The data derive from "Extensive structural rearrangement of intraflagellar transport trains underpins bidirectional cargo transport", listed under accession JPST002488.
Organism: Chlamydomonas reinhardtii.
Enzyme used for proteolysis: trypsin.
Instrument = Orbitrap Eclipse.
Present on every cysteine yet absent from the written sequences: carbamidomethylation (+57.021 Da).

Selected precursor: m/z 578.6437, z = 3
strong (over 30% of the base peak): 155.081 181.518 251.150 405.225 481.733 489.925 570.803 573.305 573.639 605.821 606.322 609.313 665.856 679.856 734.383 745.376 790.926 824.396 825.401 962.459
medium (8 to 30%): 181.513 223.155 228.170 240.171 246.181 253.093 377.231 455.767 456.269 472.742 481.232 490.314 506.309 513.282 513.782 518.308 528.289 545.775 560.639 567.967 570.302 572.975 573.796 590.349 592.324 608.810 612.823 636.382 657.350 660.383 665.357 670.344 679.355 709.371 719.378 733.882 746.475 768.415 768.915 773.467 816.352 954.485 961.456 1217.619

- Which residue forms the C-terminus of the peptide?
  Lysine (K).

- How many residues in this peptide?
  16 residues in total.

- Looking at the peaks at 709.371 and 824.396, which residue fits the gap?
  The spacing comes out at 115.025. That corresponds to aspartate (D), residue mass 115.027.

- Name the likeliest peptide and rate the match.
  1. GPLHLAALHDNAFMVK - almost certain, 99%

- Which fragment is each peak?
  * 155.081 = b(2)
* 228.170 = y(2)-H2O
* 240.171 = a(3)
* 246.181 = y(2)
* 377.231 = a(4)
* 405.225 = b(4)
* 455.767 = b(9) 2+
* 481.232 = y(8) 2+
* 490.314 = a(5)
* 513.282 = b(10) 2+
* 513.782 = b(10) 2+ M+1
* 518.308 = b(5)
* 570.302 = b(11) 2+
* 605.821 = b(12) 2+
* 608.810 = y(11) 2+
* 660.383 = b(7)
* 665.357 = y(12) 2+
* 670.344 = b(13)-H2O 2+
* 679.355 = b(13) 2+
* 709.371 = y(6)
* 733.882 = y(13) 2+
* 773.467 = b(8)
* 824.396 = y(7)
* 961.456 = y(8)

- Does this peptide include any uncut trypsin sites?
  None present.

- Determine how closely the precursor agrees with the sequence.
  The calculated m/z equals 578.6434; accordingly, the error equals +0.6 ppm.

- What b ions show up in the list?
  b2, b4, b5, b7, b8, b9, b10, b11, b12 and b13.

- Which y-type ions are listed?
  y2, y6, y7, y8, y11, y12 and y13.